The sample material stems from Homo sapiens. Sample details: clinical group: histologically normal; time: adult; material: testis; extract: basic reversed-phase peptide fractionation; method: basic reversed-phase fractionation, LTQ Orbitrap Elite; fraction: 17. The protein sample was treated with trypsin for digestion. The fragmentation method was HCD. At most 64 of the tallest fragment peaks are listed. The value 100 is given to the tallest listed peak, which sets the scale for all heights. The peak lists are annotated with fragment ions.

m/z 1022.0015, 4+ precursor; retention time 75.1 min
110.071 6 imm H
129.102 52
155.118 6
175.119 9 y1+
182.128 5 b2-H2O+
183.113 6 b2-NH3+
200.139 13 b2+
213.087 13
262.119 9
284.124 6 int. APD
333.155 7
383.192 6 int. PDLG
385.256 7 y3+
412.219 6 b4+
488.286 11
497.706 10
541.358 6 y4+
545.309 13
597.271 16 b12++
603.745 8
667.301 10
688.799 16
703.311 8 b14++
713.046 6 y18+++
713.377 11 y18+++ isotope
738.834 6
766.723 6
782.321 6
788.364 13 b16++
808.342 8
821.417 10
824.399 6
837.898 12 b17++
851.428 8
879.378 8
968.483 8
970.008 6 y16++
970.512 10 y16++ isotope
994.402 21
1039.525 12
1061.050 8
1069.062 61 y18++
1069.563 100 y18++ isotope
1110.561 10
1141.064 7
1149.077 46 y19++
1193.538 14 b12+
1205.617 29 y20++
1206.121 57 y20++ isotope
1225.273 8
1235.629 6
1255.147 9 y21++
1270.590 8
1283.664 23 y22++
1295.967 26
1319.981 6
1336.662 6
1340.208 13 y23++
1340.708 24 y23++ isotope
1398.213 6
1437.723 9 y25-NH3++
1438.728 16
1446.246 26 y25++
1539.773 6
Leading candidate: KAPDAGGC(cam)LHADPDLGVLC(cam)PTGC(cam)QLQEALLQQERPIR at M+1 (prob. 0.90)
Molecular formula: C172H283N53O56S3
Calculated mass: 4083.0088 Da
Cleavages seen: 13 of 36
Measured neutral mass: 4083.977 Da (M+1 peak)
Residues the ladder does not order: K1-A2, P3-D4, A5-D12, P13-D14, P20-T21, G22-E33, P35-I36